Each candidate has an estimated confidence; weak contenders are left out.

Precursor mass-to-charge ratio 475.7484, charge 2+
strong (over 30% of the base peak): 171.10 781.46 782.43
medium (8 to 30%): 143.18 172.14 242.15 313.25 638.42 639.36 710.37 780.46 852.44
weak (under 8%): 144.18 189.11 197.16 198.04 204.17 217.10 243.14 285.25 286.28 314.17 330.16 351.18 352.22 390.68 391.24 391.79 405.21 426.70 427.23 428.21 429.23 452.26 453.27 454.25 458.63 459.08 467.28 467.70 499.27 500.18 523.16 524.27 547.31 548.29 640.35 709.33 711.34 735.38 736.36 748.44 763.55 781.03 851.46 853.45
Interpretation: VAAADATFGK [99%]
Elemental formula: C42H67N11O14; Monoisotopic mass: 949.4869 Da; Precursor mass error: -4.9 ppm; Share of listed intensity explained: 29%; Bonds covered: 7 of 9; Protein's organism: Prymnesium parvum; Precursor neutral mass: 949.482 Da; Order not fixed by the main ion series: V1-A2, G9-K10
Assignments:
171.10,b2
780.46,y8
242.15,b3
143.18,a2
638.42,y6
313.25,b4
709.33,y7
428.21,b5
452.26,y4
285.25,a4
351.18,y3
204.17,y2
499.27,b6

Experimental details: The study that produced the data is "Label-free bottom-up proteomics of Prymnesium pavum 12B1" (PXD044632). Derived from Prymnesium parvum. Conditions of this sample: strain: 12B1; material: lyophilized cell pellet; extract: tryptic peptides (urea/SDS lysate). Digestion was done with trypsin. The spectra come from Orbitrap Fusion, and fragmentation was by CID. Fragment masses are of low resolution, good to about 0.5 m/z.